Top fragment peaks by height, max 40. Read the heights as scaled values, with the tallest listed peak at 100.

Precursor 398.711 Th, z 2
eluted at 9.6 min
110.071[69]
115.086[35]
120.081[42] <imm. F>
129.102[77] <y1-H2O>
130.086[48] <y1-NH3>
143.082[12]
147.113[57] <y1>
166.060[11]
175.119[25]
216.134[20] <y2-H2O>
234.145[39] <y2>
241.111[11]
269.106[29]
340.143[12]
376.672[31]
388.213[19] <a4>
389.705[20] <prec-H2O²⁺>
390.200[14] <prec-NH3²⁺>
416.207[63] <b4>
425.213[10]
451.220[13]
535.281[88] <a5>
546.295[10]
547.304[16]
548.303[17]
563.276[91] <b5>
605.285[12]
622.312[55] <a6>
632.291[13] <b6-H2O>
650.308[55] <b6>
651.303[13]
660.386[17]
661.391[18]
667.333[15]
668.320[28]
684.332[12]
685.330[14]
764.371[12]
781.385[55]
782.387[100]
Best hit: RMGAFSK
Confidence: very strong
Alternative assignments: none close
PTMs: none
Monoisotopic mass: 795.4061 Da
Cleavages seen: 3 of 6
Measured neutral mass: 795.407 Da
Order taken from the database: R1-A4

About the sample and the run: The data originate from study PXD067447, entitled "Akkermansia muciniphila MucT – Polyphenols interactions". Material from Akkermansia muciniphila ATCC BAA-835 was analysed. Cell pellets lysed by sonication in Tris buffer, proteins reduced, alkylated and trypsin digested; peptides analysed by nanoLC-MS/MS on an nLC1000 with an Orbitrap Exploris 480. Experimental condition: strain: MucT (ATCC BAA-835); material: cells; medium: basal medium; treatment: vehicle control; time: 21 h. Protein cleavage by trypsin. Note that the data were acquired on Orbitrap Exploris 480 with HCD fragmentation.